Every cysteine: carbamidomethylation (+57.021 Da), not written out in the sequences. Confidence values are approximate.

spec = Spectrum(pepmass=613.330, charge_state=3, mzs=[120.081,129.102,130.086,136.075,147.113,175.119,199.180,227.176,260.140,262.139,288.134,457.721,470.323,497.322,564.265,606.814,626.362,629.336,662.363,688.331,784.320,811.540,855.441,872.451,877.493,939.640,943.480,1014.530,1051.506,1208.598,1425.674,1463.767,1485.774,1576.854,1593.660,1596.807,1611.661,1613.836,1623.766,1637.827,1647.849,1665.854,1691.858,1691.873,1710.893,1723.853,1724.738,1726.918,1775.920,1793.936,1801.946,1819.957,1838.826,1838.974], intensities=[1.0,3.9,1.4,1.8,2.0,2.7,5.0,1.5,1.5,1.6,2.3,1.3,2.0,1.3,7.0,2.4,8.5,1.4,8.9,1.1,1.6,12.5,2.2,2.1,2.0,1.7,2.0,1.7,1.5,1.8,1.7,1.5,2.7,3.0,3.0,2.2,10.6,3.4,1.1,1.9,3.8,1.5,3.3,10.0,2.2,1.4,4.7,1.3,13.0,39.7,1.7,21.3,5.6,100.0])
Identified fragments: none
Proposed peptide: unidentified

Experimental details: Proteins were proteolysed with trypsin. Instrument used: Orbitrap Fusion Lumos. The software merged each recognised isotope cluster into one peak at charge 1.